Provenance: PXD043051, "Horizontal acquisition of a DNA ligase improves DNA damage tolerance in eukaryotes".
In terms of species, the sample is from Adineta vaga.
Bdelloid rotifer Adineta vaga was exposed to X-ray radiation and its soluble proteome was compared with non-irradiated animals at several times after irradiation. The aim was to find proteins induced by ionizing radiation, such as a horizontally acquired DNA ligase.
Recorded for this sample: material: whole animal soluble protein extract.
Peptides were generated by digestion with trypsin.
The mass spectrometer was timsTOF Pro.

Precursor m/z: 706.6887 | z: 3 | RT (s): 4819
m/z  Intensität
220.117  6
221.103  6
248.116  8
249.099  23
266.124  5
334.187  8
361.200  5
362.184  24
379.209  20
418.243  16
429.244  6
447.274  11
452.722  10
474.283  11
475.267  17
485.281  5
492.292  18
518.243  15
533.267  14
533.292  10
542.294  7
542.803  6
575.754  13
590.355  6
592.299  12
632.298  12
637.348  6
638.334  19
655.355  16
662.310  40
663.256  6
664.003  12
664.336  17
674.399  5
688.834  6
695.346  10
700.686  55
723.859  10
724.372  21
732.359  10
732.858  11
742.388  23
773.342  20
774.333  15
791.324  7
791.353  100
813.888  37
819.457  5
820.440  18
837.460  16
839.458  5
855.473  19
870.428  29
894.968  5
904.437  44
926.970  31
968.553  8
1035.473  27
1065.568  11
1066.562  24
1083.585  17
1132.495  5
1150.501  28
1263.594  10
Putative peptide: QHLIYSLLDMIEEDRDK (prob. 99%)
Elemental formula: C92H148N24O31S | Matched intensity: 87% | Bond coverage: 14 of 16 | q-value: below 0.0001 | Neutral mass: 2117.044 Da
Matched peaks: {"791.353": "y6", "700.686": "prec-18^3", "904.437": "y7", "662.310": "y5", "813.888": "y13^2", "926.970": "y15^2", "870.428": "y14^2", "1150.501": "y9", "1035.473": "y8", "362.184": "b3-17", "1066.562": "b9-17", "742.388": "b6", "249.099": "b2-17", "724.372": "b6-18", "379.209": "b3", "773.342": "y6-18", "638.334": "b5-17", "855.473": "b7", "492.292": "b4", "664.336": "y16^3 13C", "1083.585": "b9", "475.267": "b4-17", "837.460": "b7-18", "655.355": "b5", "418.243": "y3", "518.243": "y8^2", "774.333": "y6-17", "533.267": "y4", "575.754": "y9^2", "632.298": "y10^2", "664.003": "y16^3", "474.283": "b4-18", "1065.568": "b9-18", "732.858": "y12^2 13C", "1263.594": "y10", "732.359": "y12^2", "533.292": "b9-18^2", "452.722": "y7^2", "248.116": "b2-18", "968.553": "b8", "542.294": "b9^2", "637.348": "b5-18", "688.834": "y11^2", "1132.495": "y9-18", "266.124": "b2", "361.200": "b3-18"}